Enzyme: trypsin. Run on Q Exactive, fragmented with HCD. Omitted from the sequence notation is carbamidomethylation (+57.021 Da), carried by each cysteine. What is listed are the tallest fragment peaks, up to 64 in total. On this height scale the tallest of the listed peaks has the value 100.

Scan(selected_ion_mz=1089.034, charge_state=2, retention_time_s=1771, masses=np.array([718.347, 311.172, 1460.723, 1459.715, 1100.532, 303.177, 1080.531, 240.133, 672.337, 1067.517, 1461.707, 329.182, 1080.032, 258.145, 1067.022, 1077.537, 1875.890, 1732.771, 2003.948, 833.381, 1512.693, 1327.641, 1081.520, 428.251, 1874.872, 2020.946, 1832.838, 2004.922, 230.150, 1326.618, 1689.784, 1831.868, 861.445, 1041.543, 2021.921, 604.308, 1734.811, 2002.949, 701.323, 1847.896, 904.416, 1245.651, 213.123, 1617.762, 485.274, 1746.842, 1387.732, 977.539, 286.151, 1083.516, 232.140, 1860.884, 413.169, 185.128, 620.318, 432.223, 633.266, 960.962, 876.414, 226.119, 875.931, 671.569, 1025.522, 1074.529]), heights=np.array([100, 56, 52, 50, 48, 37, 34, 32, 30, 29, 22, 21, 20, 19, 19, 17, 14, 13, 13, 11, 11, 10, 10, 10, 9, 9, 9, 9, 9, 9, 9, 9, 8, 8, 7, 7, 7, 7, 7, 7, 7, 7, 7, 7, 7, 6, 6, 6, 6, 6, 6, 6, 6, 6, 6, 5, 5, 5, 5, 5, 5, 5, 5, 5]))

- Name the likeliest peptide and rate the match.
  - (+43.01)-ITAVGYGESRPVADNATEAGR (90%)

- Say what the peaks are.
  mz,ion
232.140,y2+
303.177,y3+
432.223,y4+
604.308,y6+
718.347,y7+
833.381,y8+
904.416,y9+
1100.532,y11+
672.337,y13++
2020.946,y20+
258.145,b2+
329.182,b3+
428.251,b4+
485.274,b5+
1077.537,b10+
1459.715,b14+
1874.872,b18+
2002.949,b20+
286.151,y3-NH3+
701.323,y7-NH3+
1083.516,y11-NH3+
620.318,y12-NH3++
1512.693,y15-NH3+
1732.771,y17-NH3+
1831.868,y18-NH3+
2003.948,y20-NH3+
240.133,b2-H2O+
311.172,b3-H2O+
230.150,a2+
1080.032,precursor-H2O++
1080.531,precursor-NH3++
1460.723,b14+ iso1
1875.890,b18+ iso1

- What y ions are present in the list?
  y2, y3, y4, y6, y7, y8, y9, y11, y13 and y20.

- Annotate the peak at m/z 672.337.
  You are looking at y13++ at m/z 672.337, which corresponds to the last 13 residues (SRPVADNATEAGR), charge 2+.

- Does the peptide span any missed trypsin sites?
  Zero.

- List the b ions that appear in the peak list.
  b2, b3, b4, b5, b10, b14, b18 and b20.